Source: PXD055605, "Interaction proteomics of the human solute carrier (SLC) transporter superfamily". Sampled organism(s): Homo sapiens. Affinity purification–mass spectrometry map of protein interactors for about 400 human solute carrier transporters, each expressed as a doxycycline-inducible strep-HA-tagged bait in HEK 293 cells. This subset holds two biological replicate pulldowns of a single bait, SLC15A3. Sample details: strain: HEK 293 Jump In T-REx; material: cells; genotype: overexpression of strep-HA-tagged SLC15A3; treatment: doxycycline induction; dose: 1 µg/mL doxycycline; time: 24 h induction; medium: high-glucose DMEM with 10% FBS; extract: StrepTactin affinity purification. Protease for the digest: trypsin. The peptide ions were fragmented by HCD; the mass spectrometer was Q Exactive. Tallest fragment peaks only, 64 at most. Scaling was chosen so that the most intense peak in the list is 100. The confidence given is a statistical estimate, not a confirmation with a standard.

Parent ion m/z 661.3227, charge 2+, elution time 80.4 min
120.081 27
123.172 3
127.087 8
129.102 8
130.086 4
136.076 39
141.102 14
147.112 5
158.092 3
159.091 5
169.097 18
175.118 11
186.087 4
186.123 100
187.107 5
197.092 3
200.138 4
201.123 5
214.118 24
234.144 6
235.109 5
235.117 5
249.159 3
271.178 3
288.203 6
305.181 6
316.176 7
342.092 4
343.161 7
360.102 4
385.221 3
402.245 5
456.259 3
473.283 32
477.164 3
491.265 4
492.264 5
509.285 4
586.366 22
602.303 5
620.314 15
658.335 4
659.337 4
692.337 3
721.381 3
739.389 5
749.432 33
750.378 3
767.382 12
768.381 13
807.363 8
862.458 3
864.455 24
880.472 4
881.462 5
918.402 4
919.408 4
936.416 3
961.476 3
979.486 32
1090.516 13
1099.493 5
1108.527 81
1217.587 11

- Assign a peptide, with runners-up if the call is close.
  NVEDDYIANLR - secure, 99%

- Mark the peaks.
  136.076: Y immonium; 158.092: y1-NH3; 175.118: y1; 186.087: int(AN); 186.123: a2; 197.092: b2-NH3; 214.118: b2; 271.178: y2-NH3; 288.203: y2; 342.092: int(EDD-H2O); 343.161: b3; 360.102: int(EDD); 385.221: y3-NH3; 402.245: y3; 456.259: y4-NH3; 473.283: y4; 586.366: y5; 749.432: y6; 864.455: y7; 961.476: y8-H2O; 979.486: y8; 1090.516: y9-H2O; 1108.527: y9
Probable co-eluting peptide: HPVTGQFLYQDSNWASK (3+), giving 147.112: y1; 234.144: y2; 235.117: b2; 305.181: y3; 620.314: b6; 692.337: y6; 767.382: b7; 807.363: y7; 880.472: b8